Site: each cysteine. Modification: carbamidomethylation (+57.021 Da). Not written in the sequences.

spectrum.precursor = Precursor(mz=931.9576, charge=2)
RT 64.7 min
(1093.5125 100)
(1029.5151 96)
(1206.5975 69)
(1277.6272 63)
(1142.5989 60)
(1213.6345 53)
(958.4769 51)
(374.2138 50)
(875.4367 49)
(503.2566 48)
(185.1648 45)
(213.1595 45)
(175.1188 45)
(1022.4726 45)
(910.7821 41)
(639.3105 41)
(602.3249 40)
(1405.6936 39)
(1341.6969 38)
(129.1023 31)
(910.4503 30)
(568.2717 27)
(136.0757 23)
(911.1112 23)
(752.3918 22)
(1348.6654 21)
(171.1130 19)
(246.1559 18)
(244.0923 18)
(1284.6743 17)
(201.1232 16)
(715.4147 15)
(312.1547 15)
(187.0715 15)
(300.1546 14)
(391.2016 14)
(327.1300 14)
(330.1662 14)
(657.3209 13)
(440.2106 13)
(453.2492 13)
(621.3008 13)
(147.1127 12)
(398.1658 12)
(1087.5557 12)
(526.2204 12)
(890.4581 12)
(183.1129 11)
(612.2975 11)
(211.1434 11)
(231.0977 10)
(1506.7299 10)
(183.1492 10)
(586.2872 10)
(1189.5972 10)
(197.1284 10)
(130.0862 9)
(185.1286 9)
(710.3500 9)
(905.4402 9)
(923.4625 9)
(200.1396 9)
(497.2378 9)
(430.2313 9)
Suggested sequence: LGEGTGAALAM[Oxidation]CIVEGAAR
Confidence: 99%
Elemental formula: C76H131N23O27S2
Error: -1.1 ppm
Matched intensity: 71%
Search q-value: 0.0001
Observed mass: 1861.901 Da
Residues the ladder does not order: L1-G2, G16-A17
Fragment annotation: 175.1188 = y1, 246.1559 = y2, 374.2138 = y4, 503.2566 = y5, 602.3249 = y6, 715.4147 = y7, 875.4367 = y8, 1022.4726 = y9, 1093.5125 = y10, 1206.5975 = y11, 1277.6272 = y12, 1348.6654 = y13, 1405.6936 = y14, 1506.7299 = y15, 171.1130 = b2, 300.1546 = b3, 586.2872 = b7, 657.3209 = b8, 958.4769 = y9-CH4SO, 1029.5151 = y10-CH4SO, 1142.5989 = y11-CH4SO, 1213.6345 = y12-CH4SO, 1284.6743 = y13-CH4SO, 1341.6969 = y14-CH4SO, 440.2106 = b5-H2O, 497.2378 = b6-H2O, 568.2717 = b7-H2O, 752.3918 = b9-H2O, 185.1286 = int(AL), 185.1648 = int(IV-CO), 187.0715 = int(GE), 213.1595 = int(IV), 244.0923 = int(GEG)

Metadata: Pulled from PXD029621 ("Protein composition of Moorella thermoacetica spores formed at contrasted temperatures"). The sample was sourced from Moorella thermoacetica ATCC 39073. Recorded for this sample: strain: ATCC 39073; material: spores; treatment: sporulation at 55 °C; medium: meat liver agar; extract: total spore protein extract. Enzymatic digestion was performed using trypsin. Fragmentation by HCD; spectra measured on Exactive Plus.